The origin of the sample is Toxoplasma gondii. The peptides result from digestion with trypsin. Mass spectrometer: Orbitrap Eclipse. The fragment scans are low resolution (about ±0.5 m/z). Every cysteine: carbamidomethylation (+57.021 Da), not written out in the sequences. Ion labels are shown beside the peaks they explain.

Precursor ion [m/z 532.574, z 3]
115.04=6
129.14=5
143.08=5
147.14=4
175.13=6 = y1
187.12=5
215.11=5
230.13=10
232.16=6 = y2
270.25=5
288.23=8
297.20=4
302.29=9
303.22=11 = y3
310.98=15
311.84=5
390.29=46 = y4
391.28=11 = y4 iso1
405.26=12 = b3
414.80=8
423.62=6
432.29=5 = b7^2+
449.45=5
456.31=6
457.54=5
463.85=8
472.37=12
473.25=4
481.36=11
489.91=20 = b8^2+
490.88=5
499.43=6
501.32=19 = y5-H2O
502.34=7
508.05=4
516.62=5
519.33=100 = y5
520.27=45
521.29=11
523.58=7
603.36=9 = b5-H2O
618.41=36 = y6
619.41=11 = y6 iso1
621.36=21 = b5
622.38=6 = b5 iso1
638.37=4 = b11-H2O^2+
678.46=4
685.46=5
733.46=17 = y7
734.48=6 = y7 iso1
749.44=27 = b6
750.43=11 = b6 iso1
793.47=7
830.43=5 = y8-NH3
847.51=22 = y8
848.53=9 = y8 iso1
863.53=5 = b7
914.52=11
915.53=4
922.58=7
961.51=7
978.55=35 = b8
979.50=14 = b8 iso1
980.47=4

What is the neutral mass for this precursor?
1594.700 Da, the result of (m/z minus 1.00728) times 3.

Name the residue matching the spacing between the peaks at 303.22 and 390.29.
Here the gap is 87.07, a match for serine (S) with its residue mass of 87.03.

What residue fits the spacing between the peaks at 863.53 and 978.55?
The gap is 115.02, which matches aspartate (D), residue mass 115.03.

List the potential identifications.
RTM[Oxidation]DTQNDVESAGR - confident